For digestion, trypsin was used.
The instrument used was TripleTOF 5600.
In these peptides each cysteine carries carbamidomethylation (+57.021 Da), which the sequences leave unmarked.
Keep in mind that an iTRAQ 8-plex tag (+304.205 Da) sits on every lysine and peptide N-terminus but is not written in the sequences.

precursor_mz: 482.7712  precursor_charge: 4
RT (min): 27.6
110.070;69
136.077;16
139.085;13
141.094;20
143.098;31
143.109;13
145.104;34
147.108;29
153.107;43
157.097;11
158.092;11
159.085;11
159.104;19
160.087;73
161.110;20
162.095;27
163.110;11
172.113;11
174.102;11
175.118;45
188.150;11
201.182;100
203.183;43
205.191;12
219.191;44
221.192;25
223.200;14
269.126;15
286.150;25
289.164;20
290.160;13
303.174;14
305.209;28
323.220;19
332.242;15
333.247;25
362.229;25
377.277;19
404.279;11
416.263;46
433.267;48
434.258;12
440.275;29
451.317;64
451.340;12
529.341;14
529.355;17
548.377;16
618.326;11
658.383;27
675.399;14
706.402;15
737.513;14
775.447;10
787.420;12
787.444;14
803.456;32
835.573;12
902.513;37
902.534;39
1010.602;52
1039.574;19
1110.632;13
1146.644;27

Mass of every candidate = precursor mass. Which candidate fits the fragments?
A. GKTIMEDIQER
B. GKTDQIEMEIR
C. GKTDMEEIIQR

C. Matched b and y ion counts: 2 for A, 3 for B and 8 for C.

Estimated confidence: 99%
Labelled peaks:
175.118 y1
303.174 y2
416.263 y3
529.341 y4
658.383 y5
787.420 y6
362.229 b1
1010.602 b4
158.092 y1-NH3
286.150 y2-NH3
305.209 cleaved tag